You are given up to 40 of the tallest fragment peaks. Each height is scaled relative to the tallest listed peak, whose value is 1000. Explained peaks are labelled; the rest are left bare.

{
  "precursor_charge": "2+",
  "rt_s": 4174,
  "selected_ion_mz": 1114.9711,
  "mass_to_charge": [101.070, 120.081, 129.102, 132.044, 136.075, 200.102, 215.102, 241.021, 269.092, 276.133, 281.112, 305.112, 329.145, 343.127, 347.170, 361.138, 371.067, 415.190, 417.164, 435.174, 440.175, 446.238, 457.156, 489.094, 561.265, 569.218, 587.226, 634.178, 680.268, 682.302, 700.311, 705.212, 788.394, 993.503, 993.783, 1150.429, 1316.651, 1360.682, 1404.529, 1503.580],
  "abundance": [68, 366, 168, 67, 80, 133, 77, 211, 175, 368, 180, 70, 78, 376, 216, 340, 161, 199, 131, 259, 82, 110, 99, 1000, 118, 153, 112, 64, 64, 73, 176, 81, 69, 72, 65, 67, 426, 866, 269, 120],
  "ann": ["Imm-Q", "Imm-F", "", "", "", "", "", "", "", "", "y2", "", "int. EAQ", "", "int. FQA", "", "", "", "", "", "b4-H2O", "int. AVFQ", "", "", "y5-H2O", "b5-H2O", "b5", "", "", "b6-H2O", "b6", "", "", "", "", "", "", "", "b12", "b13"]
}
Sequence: EEAQEIDC(+57.02)NDEAVFQAVDF (0.90)
Molecular formula: C94H137N23O38S | Monoisotopic mass: 2227.9216 Da | Error: +2.7 ppm | Measured neutral mass: 2227.928 Da

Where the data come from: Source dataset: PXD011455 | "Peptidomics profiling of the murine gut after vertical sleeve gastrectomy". The sample material stems from Mus musculus. The study asks whether raised plasma GLP-1 and PYY after bariatric surgery come from changes in gut hormone production. Peptides were profiled in stomach, intestinal regions and pancreas of mice after vertical sleeve gastrectomy or sham surgery. Sample details: extract: 80% acetonitrile supernatant, HLB solid phase extraction, reduced and alkylated peptides. Keep in mind that nobody digested this sample with a protease before measuring it. Mass spectrometer: Q Exactive.